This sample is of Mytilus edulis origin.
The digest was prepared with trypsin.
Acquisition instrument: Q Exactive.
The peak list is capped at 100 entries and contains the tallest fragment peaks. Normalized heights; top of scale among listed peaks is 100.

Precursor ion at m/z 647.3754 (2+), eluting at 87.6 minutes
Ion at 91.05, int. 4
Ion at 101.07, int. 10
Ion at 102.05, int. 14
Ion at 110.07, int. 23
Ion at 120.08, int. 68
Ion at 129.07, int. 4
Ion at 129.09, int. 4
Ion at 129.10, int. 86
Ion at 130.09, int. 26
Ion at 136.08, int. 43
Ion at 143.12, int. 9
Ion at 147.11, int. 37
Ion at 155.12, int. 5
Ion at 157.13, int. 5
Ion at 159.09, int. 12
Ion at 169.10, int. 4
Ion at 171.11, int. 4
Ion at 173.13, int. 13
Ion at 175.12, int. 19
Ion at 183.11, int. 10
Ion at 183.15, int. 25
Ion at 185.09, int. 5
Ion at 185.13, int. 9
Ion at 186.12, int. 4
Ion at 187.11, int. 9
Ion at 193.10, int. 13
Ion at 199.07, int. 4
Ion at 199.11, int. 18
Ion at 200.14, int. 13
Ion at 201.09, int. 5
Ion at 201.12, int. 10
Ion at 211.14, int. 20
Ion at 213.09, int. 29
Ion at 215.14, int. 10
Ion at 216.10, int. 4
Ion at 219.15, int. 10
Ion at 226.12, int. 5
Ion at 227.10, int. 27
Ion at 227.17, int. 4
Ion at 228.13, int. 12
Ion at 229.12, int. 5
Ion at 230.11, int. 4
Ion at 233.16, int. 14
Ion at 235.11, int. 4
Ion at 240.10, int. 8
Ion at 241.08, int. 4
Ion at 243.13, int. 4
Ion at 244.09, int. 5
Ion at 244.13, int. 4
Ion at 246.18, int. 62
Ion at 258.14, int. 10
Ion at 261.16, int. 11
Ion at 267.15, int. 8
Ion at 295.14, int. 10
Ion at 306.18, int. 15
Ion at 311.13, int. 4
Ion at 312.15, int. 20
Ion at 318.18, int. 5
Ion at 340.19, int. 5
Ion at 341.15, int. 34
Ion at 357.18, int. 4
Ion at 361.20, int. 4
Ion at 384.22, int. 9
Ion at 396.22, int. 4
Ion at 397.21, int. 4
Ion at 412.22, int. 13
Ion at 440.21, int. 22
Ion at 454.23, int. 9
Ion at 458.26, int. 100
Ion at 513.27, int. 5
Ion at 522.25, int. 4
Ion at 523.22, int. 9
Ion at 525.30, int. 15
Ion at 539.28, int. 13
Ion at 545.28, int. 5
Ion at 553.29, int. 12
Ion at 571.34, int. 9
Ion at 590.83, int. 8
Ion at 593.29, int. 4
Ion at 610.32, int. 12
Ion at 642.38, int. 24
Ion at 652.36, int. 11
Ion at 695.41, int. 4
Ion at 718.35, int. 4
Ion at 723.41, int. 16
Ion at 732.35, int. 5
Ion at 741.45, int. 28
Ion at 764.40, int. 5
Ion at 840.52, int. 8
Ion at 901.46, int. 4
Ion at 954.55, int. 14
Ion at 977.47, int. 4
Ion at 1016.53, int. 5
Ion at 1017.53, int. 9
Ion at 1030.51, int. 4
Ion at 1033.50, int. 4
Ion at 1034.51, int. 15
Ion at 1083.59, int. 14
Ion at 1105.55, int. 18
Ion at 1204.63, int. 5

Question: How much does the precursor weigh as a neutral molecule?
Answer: Take the m/z, subtract 1.00728, multiply what remains by 2, and you get 1292.736 Da.

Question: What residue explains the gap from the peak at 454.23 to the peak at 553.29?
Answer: The gap equals 99.06 and corresponds to valine (V), which has a residue mass of 99.07.

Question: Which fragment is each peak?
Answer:
147.11	y1 +K
246.18	y2 +V
361.20	y3 +D
458.26	y4 +P
571.34	y5 +I
642.38	y6 +A
741.45	y7 +V
840.52	y8 +V
954.55	y9 +N
1083.59	y10 +E
590.83	y11^2 +P
211.14	b2 +LP
340.19	b3 +E
454.23	b4 +N
553.29	b5 +V
652.36	b6 +V
723.41	b7 +A
129.10	y1-H2O
130.09	y1-NH3
183.15	a2
525.30	a5
695.41	a7
312.15	PDV internal
341.15	PEN internal
384.22	NVVA internal
397.21	AIPD internal
539.28	PENVV internal
610.32	PENVVA internal
102.05	imm E

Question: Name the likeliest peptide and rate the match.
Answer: LPENVVAIPDVK
Match probability: 99%

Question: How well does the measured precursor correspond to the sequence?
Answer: The m/z calculates to 647.3743, so the error is +1.7 ppm.